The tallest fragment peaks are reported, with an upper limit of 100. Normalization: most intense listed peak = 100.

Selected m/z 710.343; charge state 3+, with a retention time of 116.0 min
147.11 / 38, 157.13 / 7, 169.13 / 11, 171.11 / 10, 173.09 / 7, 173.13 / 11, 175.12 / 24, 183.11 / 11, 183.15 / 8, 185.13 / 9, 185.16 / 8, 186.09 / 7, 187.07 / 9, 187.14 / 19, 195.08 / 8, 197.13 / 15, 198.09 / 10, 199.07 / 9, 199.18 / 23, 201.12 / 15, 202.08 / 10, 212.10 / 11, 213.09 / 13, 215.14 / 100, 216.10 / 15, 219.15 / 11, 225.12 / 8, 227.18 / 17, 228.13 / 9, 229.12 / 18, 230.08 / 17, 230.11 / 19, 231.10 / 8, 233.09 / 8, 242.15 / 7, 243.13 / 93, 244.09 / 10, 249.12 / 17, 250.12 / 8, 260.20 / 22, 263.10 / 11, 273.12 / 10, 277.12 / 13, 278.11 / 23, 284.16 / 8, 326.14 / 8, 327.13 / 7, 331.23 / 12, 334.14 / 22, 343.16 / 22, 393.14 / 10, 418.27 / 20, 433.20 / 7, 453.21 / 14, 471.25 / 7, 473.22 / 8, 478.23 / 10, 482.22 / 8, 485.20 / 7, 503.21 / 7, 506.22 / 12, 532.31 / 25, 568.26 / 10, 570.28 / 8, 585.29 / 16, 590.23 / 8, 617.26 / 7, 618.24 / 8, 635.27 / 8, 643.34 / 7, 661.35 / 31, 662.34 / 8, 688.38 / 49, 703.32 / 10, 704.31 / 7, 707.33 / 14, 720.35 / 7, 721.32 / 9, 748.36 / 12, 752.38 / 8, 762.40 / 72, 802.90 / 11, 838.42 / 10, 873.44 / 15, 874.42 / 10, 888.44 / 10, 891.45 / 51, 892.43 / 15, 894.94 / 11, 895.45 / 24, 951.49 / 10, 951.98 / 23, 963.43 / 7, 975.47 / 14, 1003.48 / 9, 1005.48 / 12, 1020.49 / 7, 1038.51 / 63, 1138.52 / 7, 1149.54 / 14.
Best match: LELDNYNTQFETENSALK
Probability: 99%
PTMs: none
Theoretical neutral mass: 2127.9960 Da
Share of listed intensity explained: 57%
Bonds covered: 14 of 17
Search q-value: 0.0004
Protein's organism: Caenorhabditis elegans
Observed mass: 2128.007 Da
Peaks accounted for:
  147.11 y1
  157.13 AL-CO internal
  185.13 AL internal
  198.09 NT-H2O internal
  201.12 y4-NH3++
  202.08 NS internal
  212.10 TQ-H2O internal
  215.14 a2
  216.10 NT internal
  225.12 b2-H2O
  229.12 LD internal
  230.08 DN internal
  230.11 TQ internal
  243.13 b2
  244.09 EN internal
  249.12 FE-CO internal
  250.12 NY-CO internal
  260.20 y2
  273.12 NSA internal
  277.12 FE internal
  278.11 NY internal
  331.23 y3
  343.16 LDN internal
  393.14 DNY internal
  418.27 y4
  471.25 b4
  506.22 LDNY internal
  532.31 y5
  568.26 b5-NH3
  585.29 b5
  643.34 y6-H2O
  661.35 y6
  748.36 b6
  762.40 y7
  873.44 y8-H2O
  874.42 y8-NH3
  891.45 y8
  963.43 b8
  1020.49 y9-H2O
  1038.51 y9
  1149.54 y10-NH3

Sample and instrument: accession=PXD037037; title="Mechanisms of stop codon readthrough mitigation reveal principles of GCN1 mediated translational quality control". Species in the dataset: Caenorhabditis elegans and Homo sapiens. Enzyme: trypsin. For these measurements the instrument was Q Exactive HF and fragmentation was done by HCD.